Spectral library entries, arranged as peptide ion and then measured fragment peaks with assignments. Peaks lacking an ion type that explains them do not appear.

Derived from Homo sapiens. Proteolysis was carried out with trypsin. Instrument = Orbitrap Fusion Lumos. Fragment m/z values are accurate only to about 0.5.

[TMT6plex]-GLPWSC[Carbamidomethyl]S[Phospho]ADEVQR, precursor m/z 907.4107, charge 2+
  287.21 = 2448 b1
  372.24 = 2500 a2
  400.20 = 9714 b2
  402.24 = 2717 y3
  513.34 = 1120 y4-H2O
  531.30 = 9878 y4
  646.49 = 858 y5
  655.47 = 973 a4
  683.31 = 3533 b4
  717.42 = 3466 y6
  770.40 = 2221 b5
  786.47 = 1961 y7-H3PO4
  898.51 = 3218 prec-H2O++
  930.46 = 850 b6
  946.49 = 861 y8-H3PO4
  999.59 = 2266 b7-H3PO4
  1033.33 = 1804 y9-H3PO4
  1070.41 = 859 b8-H3PO4
  1131.46 = 832 y9
  1185.45 = 5501 b9-H3PO4
  1283.78 = 2713 b9
  1314.67 = 1275 b10-H3PO4
  1316.56 = 10000 y11-H3PO4
  1412.61 = 863 b10
  1414.48 = 3395 y11
  1541.52 = 838 b12-H3PO4
Confidence: high

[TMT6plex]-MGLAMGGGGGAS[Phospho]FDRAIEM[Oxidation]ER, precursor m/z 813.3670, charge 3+
  531.39 = 126 b3
  592.11 = 226 y9++
  733.44 = 188 b5
  759.70 = 10000 b14++
  990.76 = 223 y20-H3PO4++
Confidence: fairly high

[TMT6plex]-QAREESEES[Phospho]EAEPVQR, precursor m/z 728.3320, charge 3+
  358.12 = 867 b4++
  422.62 = 1744 b5++
  465.83 = 612 b6++
  482.42 = 646 y4-NH3
  499.57 = 9224 y4
  530.51 = 2917 b7++
  595.02 = 4387 b8++
  628.49 = 1124 y5
  629.57 = 4775 b9-H3PO4++
  699.59 = 1144 y6
  778.61 = 667 b11++
  794.23 = 10000 b12-H3PO4++
  828.71 = 1648 y7
  834.03 = 402 b12-H2O++
  842.97 = 4258 b12++
  864.60 = 460 y15-H3PO4++
  878.16 = 424 y14++
  897.51 = 1664 y8-H3PO4
  956.33 = 2048 b15-H3PO4++
  1026.71 = 1233 y9-H3PO4
Confidence: high